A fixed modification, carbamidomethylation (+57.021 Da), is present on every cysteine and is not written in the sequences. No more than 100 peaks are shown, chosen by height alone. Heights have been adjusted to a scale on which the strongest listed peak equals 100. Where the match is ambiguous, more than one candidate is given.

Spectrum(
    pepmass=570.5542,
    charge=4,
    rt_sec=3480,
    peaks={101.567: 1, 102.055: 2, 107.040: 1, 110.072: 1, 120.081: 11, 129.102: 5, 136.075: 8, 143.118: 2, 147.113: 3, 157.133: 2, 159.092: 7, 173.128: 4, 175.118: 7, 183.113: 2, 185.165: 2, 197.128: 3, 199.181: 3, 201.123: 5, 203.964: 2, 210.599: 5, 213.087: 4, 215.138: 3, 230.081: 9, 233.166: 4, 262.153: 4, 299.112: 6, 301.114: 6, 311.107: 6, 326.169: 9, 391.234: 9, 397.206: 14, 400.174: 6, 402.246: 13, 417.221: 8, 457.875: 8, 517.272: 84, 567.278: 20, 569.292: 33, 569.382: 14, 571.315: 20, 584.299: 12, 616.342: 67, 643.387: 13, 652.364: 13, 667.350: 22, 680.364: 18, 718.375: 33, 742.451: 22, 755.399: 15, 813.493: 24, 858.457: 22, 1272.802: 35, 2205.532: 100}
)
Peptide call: YM[+15.9949]ADKEVDKVLLELVDNIR
Match probability: 90%
Mods: oxidation on M2; Molecular formula: C100H167N25O33S; Monoisotopic mass: 2278.1879 Da; Explained intensity: 28%; Cleavages seen: 6 of 18; Source protein: Prefoldin subunit 3 (PPAR00522_LOCUS14648, A0A7S0YJW8); Protein positions: 20-38; Order not fixed by the main ion series: Y1-M2, A3-L12, E13-L14, N17-I18
Fragment ions: 102.06 imm. E | 136.08 imm. Y | 175.12 y1 | 311.11 b2 | 402.25 y3 | 517.27 y4 | 616.34 y5 | 858.46 y7

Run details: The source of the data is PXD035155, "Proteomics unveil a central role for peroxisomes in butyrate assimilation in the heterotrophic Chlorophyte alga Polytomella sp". The sample was sourced from Polytomella sp. SAG 198.80. Conditions of this sample: strain: SAG 198.80; material: cells; medium: HBP medium with butyrate (1 gC/L); time: exponential growth phase. Protease used: trypsin. The instrument was Q Exactive HF.